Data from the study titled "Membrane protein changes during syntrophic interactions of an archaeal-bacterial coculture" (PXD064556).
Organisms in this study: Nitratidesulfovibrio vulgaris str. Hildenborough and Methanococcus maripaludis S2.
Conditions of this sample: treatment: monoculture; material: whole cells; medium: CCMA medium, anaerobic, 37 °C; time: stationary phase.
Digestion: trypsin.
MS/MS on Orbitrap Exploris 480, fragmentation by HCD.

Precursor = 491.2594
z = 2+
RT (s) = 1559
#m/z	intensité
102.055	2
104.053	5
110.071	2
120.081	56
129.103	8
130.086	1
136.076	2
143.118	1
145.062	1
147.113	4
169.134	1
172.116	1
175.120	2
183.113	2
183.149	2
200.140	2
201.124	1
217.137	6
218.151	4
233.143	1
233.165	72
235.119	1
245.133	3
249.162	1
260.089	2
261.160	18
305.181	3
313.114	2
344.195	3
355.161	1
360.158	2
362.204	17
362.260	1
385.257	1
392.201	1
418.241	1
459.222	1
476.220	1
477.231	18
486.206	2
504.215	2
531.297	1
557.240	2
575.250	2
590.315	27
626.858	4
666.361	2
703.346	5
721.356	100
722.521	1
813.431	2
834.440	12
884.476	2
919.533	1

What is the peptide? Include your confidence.
FIMLDGSAK (0.99)

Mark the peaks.
721.356 is y7 | 233.165 is a2 | 120.081 is immonium F | 590.315 is y6 | 261.160 is b2 | 477.231 is y5 | 362.204 is y4 | 834.440 is y8 | 129.103 is y1-18 | 217.137 is int. IM-28 | 104.053 is immonium M | 703.346 is y7-18 | 218.151 is y2 | 147.113 is y1 | 245.133 is int. IM | 305.181 is y3 | 344.195 is y4-18 | 200.140 is y2-18 | 260.089 is int. DGS | 360.158 is int. MLD | 130.086 is y1-17 | 459.222 is y5-18 | 392.201 is b3 | 145.062 is int. GS | 201.124 is y2-17

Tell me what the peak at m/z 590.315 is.
The ion y6 accounts for m/z 590.315: the last 6 residues (LDGSAK), charge 1+.

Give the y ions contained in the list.
y1, y2, y3, y4, y5, y6, y7 and y8.

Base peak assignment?
m/z 721.356 represents y7, namely the last 7 residues (MLDGSAK), charge 1+.

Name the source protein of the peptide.
Elongation factor Tu, domain 2 (MMP0738, Q6LZ91, Methanococcus maripaludis), residues 291 to 299.